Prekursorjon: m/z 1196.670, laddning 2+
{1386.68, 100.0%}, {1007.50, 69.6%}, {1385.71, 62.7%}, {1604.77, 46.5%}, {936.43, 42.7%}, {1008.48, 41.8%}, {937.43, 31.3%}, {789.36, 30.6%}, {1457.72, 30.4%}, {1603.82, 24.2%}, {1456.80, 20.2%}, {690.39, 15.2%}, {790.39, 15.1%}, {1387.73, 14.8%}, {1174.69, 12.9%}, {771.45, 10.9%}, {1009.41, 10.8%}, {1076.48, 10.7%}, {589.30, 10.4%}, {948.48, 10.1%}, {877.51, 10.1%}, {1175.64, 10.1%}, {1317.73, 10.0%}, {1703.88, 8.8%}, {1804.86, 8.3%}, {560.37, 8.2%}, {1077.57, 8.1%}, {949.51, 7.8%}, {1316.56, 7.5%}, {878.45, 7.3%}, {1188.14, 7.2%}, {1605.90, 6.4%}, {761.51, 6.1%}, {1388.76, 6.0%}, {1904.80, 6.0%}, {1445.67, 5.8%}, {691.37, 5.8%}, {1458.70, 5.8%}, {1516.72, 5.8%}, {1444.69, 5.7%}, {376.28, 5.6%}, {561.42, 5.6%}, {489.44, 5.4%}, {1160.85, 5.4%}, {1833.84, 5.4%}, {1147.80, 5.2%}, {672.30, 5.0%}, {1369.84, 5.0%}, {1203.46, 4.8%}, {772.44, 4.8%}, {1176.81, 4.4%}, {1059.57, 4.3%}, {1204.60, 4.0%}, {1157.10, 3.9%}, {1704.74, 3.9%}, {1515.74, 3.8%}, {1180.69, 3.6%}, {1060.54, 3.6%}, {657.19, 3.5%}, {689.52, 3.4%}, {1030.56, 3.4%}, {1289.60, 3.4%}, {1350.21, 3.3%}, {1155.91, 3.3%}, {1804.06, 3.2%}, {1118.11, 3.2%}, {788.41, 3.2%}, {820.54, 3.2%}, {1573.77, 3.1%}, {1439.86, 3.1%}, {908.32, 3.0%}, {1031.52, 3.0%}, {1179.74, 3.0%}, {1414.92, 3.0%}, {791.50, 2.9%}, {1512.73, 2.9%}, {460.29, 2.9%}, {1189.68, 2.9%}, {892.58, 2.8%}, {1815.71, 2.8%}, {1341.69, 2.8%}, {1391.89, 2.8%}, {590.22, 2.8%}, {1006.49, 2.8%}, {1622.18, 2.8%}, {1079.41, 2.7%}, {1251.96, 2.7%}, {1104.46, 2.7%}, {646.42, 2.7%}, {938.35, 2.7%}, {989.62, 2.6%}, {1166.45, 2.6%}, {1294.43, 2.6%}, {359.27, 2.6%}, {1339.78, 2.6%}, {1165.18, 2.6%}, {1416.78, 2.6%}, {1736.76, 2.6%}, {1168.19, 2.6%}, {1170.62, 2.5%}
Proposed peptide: [+229.1629]-ETETVFAPVIQAGMEALK[+229.1629]
Match confidence: very high, 99%
Modified residues: a TMT 6/10/11-plex tag on the N-terminus and a TMT 6/10/11-plex tag on K18; Chemical formula: C102[13C]8H180N22[15N]2O32S; Calculated monoisotopic mass: 2391.3125 Da; Backbone bonds with an ion: 16 of 17; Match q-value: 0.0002; From protein: SEC24 homolog C, COPII coat complex component (Sec24c, G3X972); Residues: 616-633; Organism: Mus musculus; Order taken from the database: E1-T2
Ion assignments:
ion	m/z
y1	376.28
y2	489.44
y3	560.37
y4	689.52
y5	820.54
y6	877.51
y7	948.48
y8	1076.48
y9	1189.68
y11	1385.71
y12	1456.80
y13	1603.82
y15	1804.06
b2	460.29
b3	589.30
b4	690.39
b5	789.36
b6	936.43
b7	1007.50
b8	1104.46
b9	1203.46
b10	1316.56
b11	1444.69
b12	1515.74
b14	1703.88
y8-NH3	1059.57
y12-NH3	1439.86
b4-H2O	672.30
b5-H2O	771.45
b7-H2O	989.62
a11	1416.78
a15	1804.86
b3 M+1	590.22
b4 M+1	691.37
b5-H2O M+1	772.44
b5 M+1	790.39
y6 M+1	878.45
b6 M+1	937.43
y7 M+1	949.51
b7 M+1	1008.48
y8-NH3 M+1	1060.54
y8 M+1	1077.57
b9 M+1	1204.60
b11 M+1	1445.67
b14 M+1	1704.74

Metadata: Sample species: Mus musculus. Digestion protease: trypsin. Which instrument and fragmentation? LTQ Orbitrap Velos and CID. Fragment m/z values are accurate only to about 0.5.